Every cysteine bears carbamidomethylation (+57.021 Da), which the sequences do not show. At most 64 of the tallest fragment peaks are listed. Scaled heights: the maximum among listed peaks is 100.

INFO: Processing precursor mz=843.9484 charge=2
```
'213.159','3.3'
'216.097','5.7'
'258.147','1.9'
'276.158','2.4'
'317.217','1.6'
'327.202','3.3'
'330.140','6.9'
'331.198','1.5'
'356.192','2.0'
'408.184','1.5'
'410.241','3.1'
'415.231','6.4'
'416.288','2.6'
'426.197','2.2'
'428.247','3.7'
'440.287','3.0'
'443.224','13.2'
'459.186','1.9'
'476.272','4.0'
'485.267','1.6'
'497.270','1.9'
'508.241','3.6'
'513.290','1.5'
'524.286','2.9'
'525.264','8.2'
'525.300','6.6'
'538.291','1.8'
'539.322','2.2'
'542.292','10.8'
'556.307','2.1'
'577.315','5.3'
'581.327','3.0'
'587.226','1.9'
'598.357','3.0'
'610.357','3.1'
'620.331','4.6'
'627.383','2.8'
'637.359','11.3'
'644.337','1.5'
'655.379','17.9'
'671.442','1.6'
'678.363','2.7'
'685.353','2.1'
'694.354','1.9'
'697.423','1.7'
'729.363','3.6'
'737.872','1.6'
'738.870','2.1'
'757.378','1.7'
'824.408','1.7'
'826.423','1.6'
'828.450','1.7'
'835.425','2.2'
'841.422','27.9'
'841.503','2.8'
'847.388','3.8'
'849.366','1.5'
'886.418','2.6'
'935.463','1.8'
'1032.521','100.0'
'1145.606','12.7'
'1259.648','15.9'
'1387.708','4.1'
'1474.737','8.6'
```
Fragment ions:
213.159: b(2)
216.097: SQ internal
258.147: y(2)-H2O
276.158: y(2)
330.140: SQN internal
356.192: QNL internal
410.241: b(4)-H2O
428.247: b(4)
443.224: ISQN internal
476.272: y(4)
508.241: y(9)-NH3^2+
524.286: b(5)-H2O
525.264: b(5)-NH3
542.292: b(5)
577.315: y(5)
627.383: a(6)
637.359: b(6)-H2O
655.379: b(6)
678.363: y(6)
685.353: y(12)-H2O^2+
694.354: y(12)^2+
729.363: y(13)-NH3^2+
737.872: y(13)^2+
835.425: p-NH3^2+
935.463: y(8)
1032.521: y(9)
1145.606: y(10)
1259.648: y(11)
1387.708: y(12)
1474.737: y(13)
Possible sequences:
1) VISQNLPQETTTVEK - 0.99
Modified residues: none
Chemical formula: C72H123N19O27
Error: -0.8 ppm
Bonds covered: 10 of 14
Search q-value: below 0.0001
Measured neutral mass: 1685.882 Da
Order not shown by the fragments: V1-I2, Q8-E9, T12-V13, E14-K15

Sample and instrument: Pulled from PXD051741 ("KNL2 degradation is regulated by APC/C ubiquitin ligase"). The specimen is from Arabidopsis thaliana. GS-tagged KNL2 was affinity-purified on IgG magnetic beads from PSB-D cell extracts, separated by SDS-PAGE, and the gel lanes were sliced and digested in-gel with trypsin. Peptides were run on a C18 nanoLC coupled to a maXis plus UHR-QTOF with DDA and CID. The sample: extract: IgG bead affinity purification, in-gel tryptic digest. Protease for the digest: trypsin. Run on maXis.